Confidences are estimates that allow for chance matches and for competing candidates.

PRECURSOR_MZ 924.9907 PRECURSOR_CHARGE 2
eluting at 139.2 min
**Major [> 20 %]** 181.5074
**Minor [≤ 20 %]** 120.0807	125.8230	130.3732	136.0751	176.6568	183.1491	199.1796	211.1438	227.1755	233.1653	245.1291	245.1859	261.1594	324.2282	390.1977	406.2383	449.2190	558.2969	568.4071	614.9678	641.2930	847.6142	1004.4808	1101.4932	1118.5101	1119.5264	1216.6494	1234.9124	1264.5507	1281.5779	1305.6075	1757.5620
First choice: FLESVEGNQNYPLLLL
Match probability: 90%
Elemental formula: C86H133N19O26; Bond coverage: 5 of 15; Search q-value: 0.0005; Species: Homo sapiens; Precursor neutral mass: 1847.967 Da; Specificity: one end was not made by the enzyme; Stretches of unproven order: F1-L2, S4-N10, P12-L14
Peak assignments: 120.0807 F immonium | 136.0751 Y immonium | 227.1755 y2-H2O | 233.1653 a2 | 245.1859 y2 | 261.1594 b2 | 324.2282 internal-PLL | 390.1977 b3 | 558.2969 b5-H2O | 568.4071 y5 | 1101.4932 b10-NH3 | 1118.5101 b10 | 1264.5507 b11-NH3 | 1281.5779 b11

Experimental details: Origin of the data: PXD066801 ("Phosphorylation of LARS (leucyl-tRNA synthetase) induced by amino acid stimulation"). The sample comes from Homo sapiens. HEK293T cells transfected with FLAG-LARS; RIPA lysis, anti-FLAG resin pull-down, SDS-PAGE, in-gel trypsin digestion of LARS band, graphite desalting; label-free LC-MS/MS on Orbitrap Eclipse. Recorded for this sample: strain: HEK293T; material: cells; genotype: overexpression of FLAG-tagged LARS; extract: anti-FLAG affinity purification, in-gel digest of LARS band. Proteins were subjected to digestion with trypsin. Instrument for these spectra: Orbitrap Eclipse.